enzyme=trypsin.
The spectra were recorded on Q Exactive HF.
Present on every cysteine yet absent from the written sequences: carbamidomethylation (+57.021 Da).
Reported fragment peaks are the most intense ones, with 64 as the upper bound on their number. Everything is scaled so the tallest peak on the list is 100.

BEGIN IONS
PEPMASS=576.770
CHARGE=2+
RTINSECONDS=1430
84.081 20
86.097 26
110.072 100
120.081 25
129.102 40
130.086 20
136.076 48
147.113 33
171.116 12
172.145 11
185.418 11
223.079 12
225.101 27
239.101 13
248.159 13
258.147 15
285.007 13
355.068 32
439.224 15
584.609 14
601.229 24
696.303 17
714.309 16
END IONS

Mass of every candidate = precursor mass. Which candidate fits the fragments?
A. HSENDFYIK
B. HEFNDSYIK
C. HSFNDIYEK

HSFNDIYEK, listed as C. The number of matched b and y ions is 2 for A, 1 for B and 5 for C.

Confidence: very strong
What each peak is: 147.113 y1, 439.224 y3, 225.101 b2, 601.229 b5, 714.309 b6, 129.102 y1-H2O, 130.086 y1-NH3, 258.147 y2-H2O, 696.303 b6-H2O, 84.081 imm(K-NH3), 86.097 imm(L/I), 110.072 imm(H), 120.081 imm(F), 136.076 imm(Y)